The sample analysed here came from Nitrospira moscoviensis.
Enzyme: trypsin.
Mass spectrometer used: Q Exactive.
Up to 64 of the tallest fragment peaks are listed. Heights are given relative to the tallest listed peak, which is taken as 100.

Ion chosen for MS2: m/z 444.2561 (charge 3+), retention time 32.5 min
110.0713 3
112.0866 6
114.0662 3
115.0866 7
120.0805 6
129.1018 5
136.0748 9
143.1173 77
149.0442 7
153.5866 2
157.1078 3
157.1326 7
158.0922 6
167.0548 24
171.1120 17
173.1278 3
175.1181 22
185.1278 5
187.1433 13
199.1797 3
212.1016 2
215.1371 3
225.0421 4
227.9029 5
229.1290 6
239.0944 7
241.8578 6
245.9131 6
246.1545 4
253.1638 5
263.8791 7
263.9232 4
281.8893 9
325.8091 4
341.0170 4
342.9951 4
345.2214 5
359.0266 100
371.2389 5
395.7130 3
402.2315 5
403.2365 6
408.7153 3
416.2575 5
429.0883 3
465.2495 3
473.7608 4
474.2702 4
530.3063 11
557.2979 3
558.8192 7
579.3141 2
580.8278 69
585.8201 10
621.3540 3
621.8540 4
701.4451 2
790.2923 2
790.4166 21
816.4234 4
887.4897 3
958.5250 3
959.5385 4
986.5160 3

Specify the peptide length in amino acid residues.
Its length is 12 residues.

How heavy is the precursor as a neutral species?
Subtract 1.00728 from the m/z and multiply the result by 3: 1329.746 Da.

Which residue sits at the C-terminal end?
Arginine, R.

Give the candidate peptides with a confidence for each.
AVTLRPNYAVAR (secure)

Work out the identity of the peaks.
175.12 -> y1, 246.15 -> y2, 345.22 -> y3, 416.26 -> y4, 579.31 -> y5, 790.42 -> y7, 395.71 -> y7++, 473.76 -> y8++, 530.31 -> y9++, 580.83 -> y10++, 171.11 -> b2, 157.11 -> y1-H2O, 158.09 -> y1-NH3, 229.13 -> y2-NH3, 465.25 -> y8-NH3++, 621.35 -> y11-H2O++, 621.85 -> y11-NH3++, 143.12 -> a2, 187.14 -> int(TL-CO), 212.10 -> int(PN), 215.14 -> int(TL), 371.24 -> int(TLR), 112.09 -> imm(R-NH3), 136.07 -> imm(Y)

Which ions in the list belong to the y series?
y1, y2, y3, y4, y5, y7, y8, y9 and y10.

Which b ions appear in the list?
b2.